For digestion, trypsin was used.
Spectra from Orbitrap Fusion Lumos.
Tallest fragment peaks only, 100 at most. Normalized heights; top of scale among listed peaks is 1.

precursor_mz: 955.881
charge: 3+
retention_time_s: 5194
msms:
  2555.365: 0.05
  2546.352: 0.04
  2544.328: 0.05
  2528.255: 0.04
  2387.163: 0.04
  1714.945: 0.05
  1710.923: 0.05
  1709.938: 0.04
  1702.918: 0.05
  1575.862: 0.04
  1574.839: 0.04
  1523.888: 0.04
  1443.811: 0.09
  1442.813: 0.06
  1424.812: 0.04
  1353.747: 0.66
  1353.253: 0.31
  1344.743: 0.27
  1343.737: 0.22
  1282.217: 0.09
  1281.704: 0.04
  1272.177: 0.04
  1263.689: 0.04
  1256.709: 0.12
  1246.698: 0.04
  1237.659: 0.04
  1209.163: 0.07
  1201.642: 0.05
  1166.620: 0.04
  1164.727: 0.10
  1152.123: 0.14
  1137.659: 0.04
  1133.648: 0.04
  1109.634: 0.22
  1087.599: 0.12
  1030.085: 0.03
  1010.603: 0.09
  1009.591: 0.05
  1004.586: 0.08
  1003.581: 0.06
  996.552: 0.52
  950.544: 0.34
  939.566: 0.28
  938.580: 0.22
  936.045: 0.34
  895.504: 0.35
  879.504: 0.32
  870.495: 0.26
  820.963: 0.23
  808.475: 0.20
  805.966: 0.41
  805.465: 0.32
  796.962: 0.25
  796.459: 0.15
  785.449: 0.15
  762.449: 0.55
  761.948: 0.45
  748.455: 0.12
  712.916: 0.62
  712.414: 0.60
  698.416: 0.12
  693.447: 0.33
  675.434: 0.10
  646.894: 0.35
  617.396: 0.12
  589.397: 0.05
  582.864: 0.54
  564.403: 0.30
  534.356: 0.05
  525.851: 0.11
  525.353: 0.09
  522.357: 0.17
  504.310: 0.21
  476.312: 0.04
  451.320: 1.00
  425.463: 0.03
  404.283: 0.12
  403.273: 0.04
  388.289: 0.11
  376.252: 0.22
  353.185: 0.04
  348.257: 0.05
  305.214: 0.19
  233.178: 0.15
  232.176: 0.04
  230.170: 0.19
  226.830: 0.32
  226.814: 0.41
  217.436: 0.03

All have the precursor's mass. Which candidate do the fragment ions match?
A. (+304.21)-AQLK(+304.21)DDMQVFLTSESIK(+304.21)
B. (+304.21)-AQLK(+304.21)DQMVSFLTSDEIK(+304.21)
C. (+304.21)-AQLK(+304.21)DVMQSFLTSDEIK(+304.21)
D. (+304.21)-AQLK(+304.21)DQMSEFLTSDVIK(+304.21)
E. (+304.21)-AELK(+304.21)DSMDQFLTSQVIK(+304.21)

It is B, (+304.21)-AQLK(+304.21)DQMVSFLTSDEIK(+304.21). A count of matched b and y ions gives 8 for A, 20 for B, 17 for C, 12 for D and 4 for E.

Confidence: 99%
Fragment annotation: 451.320 y_1; 712.916 b_7^2+ isotope; 712.414 b_7^2+; 762.449 b_8^2+ isotope; 582.864 b_5^2+; 996.552 y_6; 761.948 b_8^2+; 805.966 b_9^2+ isotope; 895.504 y_5; 646.894 b_6^2+; 693.447 y_3; 805.465 b_9^2+; 564.403 y_2; 1344.743 y_9 isotope; 796.962 b_9-18^2+ isotope; 376.252 b_1; 1109.634 y_7; 1343.737 y_9; 504.310 b_2; 808.475 y_4; 305.214 intact tag; 796.459 b_9-18^2+; 617.396 b_3; 1256.709 y_8; 525.851 b_4^2+ isotope; 1164.727 b_5; 675.434 y_3-18; 525.353 b_4^2+; 1443.811 y_10 isotope; 1442.813 y_10; 589.397 a_3; 348.257 a_1; 476.312 a_2